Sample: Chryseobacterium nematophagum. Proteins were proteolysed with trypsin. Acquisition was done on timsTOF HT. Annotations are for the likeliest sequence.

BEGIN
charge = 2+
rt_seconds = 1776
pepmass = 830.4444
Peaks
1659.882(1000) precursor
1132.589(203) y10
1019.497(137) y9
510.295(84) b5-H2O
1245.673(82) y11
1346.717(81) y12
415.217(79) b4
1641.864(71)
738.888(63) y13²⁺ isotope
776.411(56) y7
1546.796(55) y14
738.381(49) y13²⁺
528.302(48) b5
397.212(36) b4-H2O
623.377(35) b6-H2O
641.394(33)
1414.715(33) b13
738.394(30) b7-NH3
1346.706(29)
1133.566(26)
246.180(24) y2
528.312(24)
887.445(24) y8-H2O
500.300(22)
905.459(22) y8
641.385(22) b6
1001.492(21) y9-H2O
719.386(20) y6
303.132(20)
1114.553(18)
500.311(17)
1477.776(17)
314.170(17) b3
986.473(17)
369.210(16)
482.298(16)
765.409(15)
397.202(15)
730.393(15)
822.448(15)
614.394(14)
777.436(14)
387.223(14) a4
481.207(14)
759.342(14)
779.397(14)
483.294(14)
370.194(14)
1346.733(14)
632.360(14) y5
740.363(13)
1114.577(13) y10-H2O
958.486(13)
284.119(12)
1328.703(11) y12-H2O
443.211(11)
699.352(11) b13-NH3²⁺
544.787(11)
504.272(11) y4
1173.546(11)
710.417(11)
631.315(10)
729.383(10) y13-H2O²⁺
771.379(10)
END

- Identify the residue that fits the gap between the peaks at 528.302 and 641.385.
  The spacing comes out at 113.083. That corresponds to leucine or isoleucine (L/I), residue mass 113.084.

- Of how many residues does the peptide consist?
  The peptide is 15 residues long.

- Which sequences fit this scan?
  LAQ(deam)TILNEGSKEEVK (0.99)

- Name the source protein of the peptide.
  Enoyl-CoA hydratase/isomerase family protein (D1632_04630, A0A3M7LEP0), residues 34 to 48.

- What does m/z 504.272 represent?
  mz=504.272; ion=y4; description=the last 4 residues (EEVK), charge 1+

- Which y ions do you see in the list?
  y2, y4, y5, y6, y7, y8, y9, y10, y11, y12, y13 and y14.

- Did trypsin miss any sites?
  1 missed, following K11.